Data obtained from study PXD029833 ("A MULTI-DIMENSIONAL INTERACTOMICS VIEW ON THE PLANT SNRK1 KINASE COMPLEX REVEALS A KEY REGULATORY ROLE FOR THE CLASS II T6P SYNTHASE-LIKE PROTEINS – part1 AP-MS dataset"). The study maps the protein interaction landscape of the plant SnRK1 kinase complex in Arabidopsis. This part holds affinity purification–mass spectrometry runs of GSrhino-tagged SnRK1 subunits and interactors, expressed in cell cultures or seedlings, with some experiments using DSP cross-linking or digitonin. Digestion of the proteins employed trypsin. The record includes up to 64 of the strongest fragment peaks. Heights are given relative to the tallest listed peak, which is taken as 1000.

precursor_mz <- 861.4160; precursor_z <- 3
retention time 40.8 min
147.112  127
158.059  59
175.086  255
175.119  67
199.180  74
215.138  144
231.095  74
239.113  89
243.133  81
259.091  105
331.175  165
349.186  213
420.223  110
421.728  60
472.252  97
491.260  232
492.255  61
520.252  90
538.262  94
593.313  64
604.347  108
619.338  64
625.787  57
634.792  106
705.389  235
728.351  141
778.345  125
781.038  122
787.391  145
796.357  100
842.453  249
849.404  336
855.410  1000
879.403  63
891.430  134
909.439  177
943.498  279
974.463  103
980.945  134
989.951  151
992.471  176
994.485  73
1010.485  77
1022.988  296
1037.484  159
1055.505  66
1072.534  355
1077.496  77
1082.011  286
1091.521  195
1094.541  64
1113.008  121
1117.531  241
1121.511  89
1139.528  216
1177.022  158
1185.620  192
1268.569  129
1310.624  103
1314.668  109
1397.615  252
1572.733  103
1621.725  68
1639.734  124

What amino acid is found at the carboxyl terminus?
Lysine (K).

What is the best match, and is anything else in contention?
ELGTHGSNLTEEELETHTIAAW[+15.9949]K - probable, 90%

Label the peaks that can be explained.
y1+ +K 147.112, y2+ +W[+15.9949] 349.186, y3+ +A 420.223, y4+ +A 491.260, y5+ +I 604.347, y6+ +T 705.389, y7+ +H 842.453, y7++ 421.728, y8+ +T 943.498, y8++ 472.252, y9+ +E 1072.534, y10+ +L 1185.620, y10++ 593.313, y11+ +E 1314.668, y13+ +EE 1572.733, y17++ 994.485, y18++ +G 1022.988, y19++ +H 1091.521, b2+ +EL 243.133, b5+ +GTH 538.262, b8+ +GSN 796.357, b9+ +L 909.439, b10+ +T 1010.485, b11+ +E 1139.528, b12+ +E 1268.569, b12++ 634.792, b13+ +E 1397.615, b15+ +LE 1639.734, b18++ +THT 989.951, b20++ +IA 1082.011, b21++ +A 1117.531, y2-H2O+ 331.175, y9-NH3+ 1055.505, b5-H2O+ 520.252, b8-H2O+ 778.345, b9-H2O+ 891.430, b10-H2O+ 992.471, b11-H2O+ 1121.511, b12-H2O++ 625.787, b15-H2O+ 1621.725, b18-H2O++ 980.945, b19-H2O++ 1037.484, a2+ 215.138, p-H2O+++ 855.410, int(TE) 231.095, int(TH) 239.113, int(EE) 259.091